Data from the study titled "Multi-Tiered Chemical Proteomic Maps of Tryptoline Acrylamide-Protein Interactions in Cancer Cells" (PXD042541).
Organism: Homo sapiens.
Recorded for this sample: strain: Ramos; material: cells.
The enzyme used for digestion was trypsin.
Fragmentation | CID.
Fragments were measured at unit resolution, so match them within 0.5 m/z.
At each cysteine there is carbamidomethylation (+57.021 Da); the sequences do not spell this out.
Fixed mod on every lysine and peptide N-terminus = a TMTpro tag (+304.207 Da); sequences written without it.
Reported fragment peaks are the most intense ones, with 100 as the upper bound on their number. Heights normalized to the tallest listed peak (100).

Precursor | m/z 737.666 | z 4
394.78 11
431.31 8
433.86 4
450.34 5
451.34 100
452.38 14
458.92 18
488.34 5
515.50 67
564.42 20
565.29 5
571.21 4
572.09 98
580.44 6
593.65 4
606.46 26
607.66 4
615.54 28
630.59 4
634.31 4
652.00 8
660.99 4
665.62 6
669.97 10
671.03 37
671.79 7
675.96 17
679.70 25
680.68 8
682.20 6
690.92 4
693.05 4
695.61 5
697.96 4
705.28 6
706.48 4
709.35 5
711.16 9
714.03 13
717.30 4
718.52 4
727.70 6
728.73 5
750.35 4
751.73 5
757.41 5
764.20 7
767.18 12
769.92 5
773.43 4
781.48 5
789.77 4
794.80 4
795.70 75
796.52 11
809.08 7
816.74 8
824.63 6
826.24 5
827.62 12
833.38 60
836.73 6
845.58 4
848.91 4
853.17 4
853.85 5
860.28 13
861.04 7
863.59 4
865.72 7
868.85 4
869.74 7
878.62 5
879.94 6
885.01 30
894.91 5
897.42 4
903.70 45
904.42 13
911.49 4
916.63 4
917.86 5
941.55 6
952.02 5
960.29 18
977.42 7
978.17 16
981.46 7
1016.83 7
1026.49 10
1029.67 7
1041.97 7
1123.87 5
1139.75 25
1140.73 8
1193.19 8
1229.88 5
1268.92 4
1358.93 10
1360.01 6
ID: QLELQILSEPIQAWEGEDIK 0.90
Share of listed intensity explained: 47%; Bond coverage: 9 of 19; Protein: Rho guanine nucleotide exchange factor 6 (ARHGEF6, Q15052); Residues: 426-445
Ions assigned:
* 394.78 = b4++
* 451.34 = y1
* 452.38 = y1 isotope
* 458.92 = b5++
* 515.50 = b6++
* 564.42 = y2
* 565.29 = y2 isotope
* 572.09 = b7++
* 615.54 = b8++
* 795.70 = y11++
* 860.28 = y12++
* 885.01 = b13++
* 903.70 = y13++
* 916.63 = b5
* 960.29 = y14++
* 1029.67 = b6
* 1229.88 = b8
* 1358.93 = b9
* 1360.01 = b9 isotope